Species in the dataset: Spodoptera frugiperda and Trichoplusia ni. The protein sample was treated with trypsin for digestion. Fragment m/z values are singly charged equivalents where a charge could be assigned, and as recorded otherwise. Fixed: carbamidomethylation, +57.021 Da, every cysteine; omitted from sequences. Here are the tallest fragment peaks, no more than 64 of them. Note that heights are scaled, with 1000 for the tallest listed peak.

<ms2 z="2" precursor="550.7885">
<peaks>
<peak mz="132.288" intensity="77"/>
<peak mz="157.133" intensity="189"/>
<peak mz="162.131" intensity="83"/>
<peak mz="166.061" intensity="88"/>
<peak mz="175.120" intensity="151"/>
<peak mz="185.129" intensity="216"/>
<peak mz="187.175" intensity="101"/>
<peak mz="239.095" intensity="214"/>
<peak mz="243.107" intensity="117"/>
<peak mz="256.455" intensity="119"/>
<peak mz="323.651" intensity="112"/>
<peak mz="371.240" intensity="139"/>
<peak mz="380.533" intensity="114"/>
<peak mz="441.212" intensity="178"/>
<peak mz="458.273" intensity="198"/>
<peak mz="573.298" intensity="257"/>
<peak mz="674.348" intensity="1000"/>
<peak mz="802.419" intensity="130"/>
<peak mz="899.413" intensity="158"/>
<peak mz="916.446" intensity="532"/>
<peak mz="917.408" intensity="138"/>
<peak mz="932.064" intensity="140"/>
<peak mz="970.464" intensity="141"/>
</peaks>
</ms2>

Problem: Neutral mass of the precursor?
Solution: In daltons, 1099.562, from (m/z − 1.00728) × 2.

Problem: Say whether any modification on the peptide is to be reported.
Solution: No.

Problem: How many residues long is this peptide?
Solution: Residues: 10.

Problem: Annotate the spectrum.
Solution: a2 (157.133); y1 (175.120); b2 (185.129); y3 (371.240); y4 (458.273); y5 (573.298); y6 (674.348); y7 (802.419); y8-NH3 (899.413); y8 (916.446); y9-NH3 (970.464)

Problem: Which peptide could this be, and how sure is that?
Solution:
  LANQTDSPVR: 99%

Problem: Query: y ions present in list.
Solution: y1, y3, y4, y5, y6, y7 and y8.